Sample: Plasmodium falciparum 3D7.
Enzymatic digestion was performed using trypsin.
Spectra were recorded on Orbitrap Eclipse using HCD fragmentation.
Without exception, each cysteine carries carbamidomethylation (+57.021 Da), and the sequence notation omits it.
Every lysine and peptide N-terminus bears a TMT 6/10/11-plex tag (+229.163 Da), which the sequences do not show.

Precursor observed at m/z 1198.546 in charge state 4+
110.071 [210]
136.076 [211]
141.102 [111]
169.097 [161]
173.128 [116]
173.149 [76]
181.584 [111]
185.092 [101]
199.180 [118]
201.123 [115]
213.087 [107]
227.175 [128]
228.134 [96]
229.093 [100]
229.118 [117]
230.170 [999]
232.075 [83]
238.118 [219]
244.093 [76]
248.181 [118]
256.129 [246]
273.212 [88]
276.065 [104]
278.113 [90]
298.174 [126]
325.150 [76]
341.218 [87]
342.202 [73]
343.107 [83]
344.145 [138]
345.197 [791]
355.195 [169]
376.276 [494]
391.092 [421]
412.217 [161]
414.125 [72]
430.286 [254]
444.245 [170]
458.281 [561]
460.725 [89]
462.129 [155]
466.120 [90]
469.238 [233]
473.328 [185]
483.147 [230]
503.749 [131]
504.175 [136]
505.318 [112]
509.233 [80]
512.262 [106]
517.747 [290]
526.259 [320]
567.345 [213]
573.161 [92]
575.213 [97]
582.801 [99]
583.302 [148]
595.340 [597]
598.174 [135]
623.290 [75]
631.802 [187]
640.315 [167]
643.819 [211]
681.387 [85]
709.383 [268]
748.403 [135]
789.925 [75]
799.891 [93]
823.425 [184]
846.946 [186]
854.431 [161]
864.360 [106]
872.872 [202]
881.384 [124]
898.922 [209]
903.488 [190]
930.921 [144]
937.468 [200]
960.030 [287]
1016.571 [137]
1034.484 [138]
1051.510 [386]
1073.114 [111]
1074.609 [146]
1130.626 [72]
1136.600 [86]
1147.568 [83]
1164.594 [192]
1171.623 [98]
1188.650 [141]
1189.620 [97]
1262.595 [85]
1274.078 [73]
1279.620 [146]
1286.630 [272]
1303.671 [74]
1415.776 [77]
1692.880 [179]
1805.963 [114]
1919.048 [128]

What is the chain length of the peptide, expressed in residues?
The peptide is 36 residues long.

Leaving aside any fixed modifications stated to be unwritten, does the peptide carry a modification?
Yes, this peptide has phosphorylation on S10 and phosphorylation on S11.

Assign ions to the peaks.
376.276 -> y1 | 505.318 -> y2 | 748.403 -> y4 | 1074.609 -> y7 | 1188.650 -> y8 | 1415.776 -> y10 | 789.925 -> y11 2+ | 1692.880 -> y12 | 846.946 -> y12 2+ | 1805.963 -> y13 | 903.488 -> y13 2+ | 1919.048 -> y14 | 960.030 -> y14 2+ | 1016.571 -> y15 2+ | 1073.114 -> y16 2+ | 1130.626 -> y17 2+ | 1303.671 -> y20 2+ | 345.197 -> b1 | 458.281 -> b2 | 595.340 -> b3 | 298.174 -> b3 2+ | 709.383 -> b4 | 355.195 -> b4 2+ | 823.425 -> b5 | 412.217 -> b5 2+ | 937.468 -> b6 | 469.238 -> b6 2+ | 1051.510 -> b7 | 526.259 -> b7 2+ | 1164.594 -> b8 | 582.801 -> b8 2+ | 1279.620 -> b9 | 640.315 -> b9 2+ | 444.245 -> y5-NH3 2+ | 1171.623 -> y8-NH3 | 460.725 -> b6-NH3 2+ | 1034.484 -> b7-NH3 | 517.747 -> b7-NH3 2+ | 1147.568 -> b8-NH3 | 1262.595 -> b9-NH3 | 631.802 -> b9-NH3 2+ | 430.286 -> a2 | 567.345 -> a3 | 681.387 -> a4 | 1136.600 -> a8 | 199.180 -> internal-LI-CO | 201.123 -> internal-ID-CO | 227.175 -> internal-LI | 228.134 -> internal-NI | 229.093 -> internal-NN | 229.118 -> internal-ID | 232.075 -> internal-AC | 244.093 -> internal-NE | 276.065 -> internal-CD | 278.113 -> internal-NY | 341.218 -> internal-LIN | 342.202 -> internal-DLI | 344.145 -> internal-DVE | 391.092 -> internal-CDD | 462.129 -> internal-ACDD | 504.175 -> internal-CDDL | 110.071 -> H immonium | 136.076 -> Y immonium | 230.170 -> whole tag

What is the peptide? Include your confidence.
DIHNNNNIDS[+79.9663]S[+79.9663]DNDVEACDDLILINYNINGLRNEEK - 0.99

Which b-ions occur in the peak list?
b1, b2, b3, b4, b5, b6, b7, b8 and b9.